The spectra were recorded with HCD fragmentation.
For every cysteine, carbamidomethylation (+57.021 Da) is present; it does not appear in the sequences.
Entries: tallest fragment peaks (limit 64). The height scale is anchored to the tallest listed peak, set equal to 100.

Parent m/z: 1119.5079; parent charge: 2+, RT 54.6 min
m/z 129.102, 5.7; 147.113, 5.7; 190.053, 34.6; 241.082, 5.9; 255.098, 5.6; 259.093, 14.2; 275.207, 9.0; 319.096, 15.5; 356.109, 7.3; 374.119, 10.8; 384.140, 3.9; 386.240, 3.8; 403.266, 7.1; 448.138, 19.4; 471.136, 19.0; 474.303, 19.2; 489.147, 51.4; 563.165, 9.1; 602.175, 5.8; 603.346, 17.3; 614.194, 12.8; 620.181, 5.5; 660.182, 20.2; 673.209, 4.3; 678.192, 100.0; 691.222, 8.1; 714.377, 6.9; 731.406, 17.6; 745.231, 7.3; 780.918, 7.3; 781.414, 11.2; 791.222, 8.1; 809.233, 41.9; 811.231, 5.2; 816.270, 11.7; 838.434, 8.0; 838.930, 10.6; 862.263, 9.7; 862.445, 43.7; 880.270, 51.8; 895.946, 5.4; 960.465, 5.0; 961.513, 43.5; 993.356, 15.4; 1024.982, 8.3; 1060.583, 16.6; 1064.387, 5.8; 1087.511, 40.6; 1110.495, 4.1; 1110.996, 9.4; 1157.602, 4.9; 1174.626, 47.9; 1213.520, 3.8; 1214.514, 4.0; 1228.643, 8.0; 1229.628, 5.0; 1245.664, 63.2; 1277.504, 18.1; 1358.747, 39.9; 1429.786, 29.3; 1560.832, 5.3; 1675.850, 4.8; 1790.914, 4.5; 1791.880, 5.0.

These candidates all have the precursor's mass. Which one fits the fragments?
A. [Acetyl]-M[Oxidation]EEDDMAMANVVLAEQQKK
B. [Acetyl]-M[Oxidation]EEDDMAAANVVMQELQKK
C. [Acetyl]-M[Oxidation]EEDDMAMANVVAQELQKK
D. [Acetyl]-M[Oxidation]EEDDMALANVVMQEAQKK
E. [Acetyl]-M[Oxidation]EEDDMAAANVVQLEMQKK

D. How many b and y ions match? 20 for A, 19 for B, 19 for C, 30 for D and 19 for E.

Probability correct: 0.99
Fragment matches: 678.192 b5; 1245.664 y11; 880.270 b7; 489.147 internal-EEDD; 1174.626 y10; 862.445 y7; 961.513 y8; 809.233 b6; 1087.511 precursor-CH4SO^2; 1358.747 y12; 190.053 b1; 1429.786 y13; 660.182 b5-H2O; 448.138 b3; 474.303 y4; 1277.504 b11; 731.406 y6; 603.346 y5; 1060.583 y9; 319.096 b2; 993.356 b8; 259.093 internal-EE; 614.194 b5-CH4SO; 816.270 b7-CH4SO; 781.414 y14^2 iso1; 374.119 internal-EED; 838.930 y15^2 iso1; 862.263 b7-H2O; 1110.996 precursor-NH3^2; 563.165 b4; 275.207 y2; 1024.982 y18^2; 791.222 b6-H2O; 838.434 y15^2; 1228.643 y11-NH3; 356.109 internal-EED-H2O; 745.231 b6-CH4SO; 780.918 y14^2; 403.266 y3; 714.377 y6-NH3; 241.082 internal-EE-H2O; 1064.387 b9; 147.113 y1; 129.102 y1-H2O; 255.098 b2-CH4SO; 895.946 y16^2; 1560.832 y14; 960.465 y17^2; 1157.602 y10-NH3; 1675.850 y15; 1110.495 precursor-H2O^2; 384.140 b3-CH4SO; 386.240 y3-NH3